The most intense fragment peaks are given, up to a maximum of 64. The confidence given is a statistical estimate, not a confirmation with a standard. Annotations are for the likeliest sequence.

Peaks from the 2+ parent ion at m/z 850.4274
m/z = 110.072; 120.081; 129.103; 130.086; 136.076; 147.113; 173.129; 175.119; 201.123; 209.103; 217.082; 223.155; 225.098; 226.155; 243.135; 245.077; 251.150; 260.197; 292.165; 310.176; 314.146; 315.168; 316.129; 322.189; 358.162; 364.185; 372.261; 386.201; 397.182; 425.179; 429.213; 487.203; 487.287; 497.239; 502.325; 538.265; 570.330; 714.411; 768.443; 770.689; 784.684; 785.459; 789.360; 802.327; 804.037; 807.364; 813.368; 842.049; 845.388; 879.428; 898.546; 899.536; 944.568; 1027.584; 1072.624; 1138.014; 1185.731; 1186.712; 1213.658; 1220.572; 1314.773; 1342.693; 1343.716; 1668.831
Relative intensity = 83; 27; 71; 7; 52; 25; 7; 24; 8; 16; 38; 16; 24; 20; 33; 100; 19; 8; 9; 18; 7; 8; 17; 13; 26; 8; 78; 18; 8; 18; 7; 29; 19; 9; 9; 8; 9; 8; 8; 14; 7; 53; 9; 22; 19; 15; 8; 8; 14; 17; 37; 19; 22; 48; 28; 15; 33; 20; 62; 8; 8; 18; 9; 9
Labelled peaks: y1-H2O 129.103, y1-NH3 130.086, y1 147.113, a2 217.082, b2 245.077, b3 358.162, y3 372.261, int. LEW 429.213, b4 487.203, y4 487.287, y6 714.411, y7 785.459, b6 802.327, y8 898.546, y9 1027.584, y10 1213.658, y11 1342.693
Best match: DELEWEIAQVDPKK [very high, 99%]
Matched intensity: 45%
Backbone bonds with an ion: 10 of 13
Protein match: Protein canopy homolog 2 (CNPY2, Q9Y2B0)
Precursor neutral mass: 1698.840 Da
Order not fixed by the main ion series: D1-E2, Q9-V10, P12-K13

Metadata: Organism of origin: Homo sapiens. Fragmented by HCD.